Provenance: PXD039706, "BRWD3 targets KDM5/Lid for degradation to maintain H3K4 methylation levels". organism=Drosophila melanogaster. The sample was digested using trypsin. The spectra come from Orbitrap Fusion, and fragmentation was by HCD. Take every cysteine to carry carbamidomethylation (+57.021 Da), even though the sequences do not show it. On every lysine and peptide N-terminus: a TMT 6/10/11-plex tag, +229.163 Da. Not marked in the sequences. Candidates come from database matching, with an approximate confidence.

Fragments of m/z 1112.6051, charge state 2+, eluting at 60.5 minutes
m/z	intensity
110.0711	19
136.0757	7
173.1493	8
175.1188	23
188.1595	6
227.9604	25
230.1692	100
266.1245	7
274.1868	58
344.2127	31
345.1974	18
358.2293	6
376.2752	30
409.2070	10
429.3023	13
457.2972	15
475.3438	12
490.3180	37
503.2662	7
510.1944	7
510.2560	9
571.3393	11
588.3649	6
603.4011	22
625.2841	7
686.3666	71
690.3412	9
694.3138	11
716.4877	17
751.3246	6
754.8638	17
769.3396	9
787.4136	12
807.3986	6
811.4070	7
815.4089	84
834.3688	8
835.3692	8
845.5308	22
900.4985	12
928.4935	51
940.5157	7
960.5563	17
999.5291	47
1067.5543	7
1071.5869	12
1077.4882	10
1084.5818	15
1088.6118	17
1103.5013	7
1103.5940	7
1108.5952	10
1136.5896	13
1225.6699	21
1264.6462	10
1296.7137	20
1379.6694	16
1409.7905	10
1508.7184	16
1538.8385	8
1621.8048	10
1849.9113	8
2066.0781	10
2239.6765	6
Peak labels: 376.2752 (y1), 490.3180 (y2), 603.4011 (y3), 716.4877 (y4), 845.5308 (y5), 960.5563 (y6), 1088.6118 (y7), 1225.6699 (y8), 1296.7137 (y9), 1409.7905 (y10), 1538.8385 (y11), 344.2127 (b1), 457.2972 (b2), 571.3393 (b3), 686.3666 (b4), 815.4089 (b5), 928.4935 (b6), 999.5291 (b7), 1136.5896 (b8), 1264.6462 (b9), 1379.6694 (b10), 690.3412 (b10 2+), 1508.7184 (b11), 754.8638 (b11 2+), 1621.8048 (b12), 811.4070 (b12 2+), 1071.5869 (y7-NH3), 429.3023 (a2), 787.4136 (a5), 900.4985 (a6), 1108.5952 (a8), 1103.5940 (precursor-H2O 2+), 266.1245 (internal HQ), 510.1944 (internal HQDE), 110.0711 (H immonium), 230.1692 (intact tag)
Best match: NLNDEIAHQDELINK - confident
Modified residues: only the fixed ones; Elemental formula: C90[13C]8H160N24[15N]2O32; Matched intensity: 72%; Backbone bonds with an ion: 14 of 14; Measured neutral mass: 2223.196 Da; Order taken from the database: none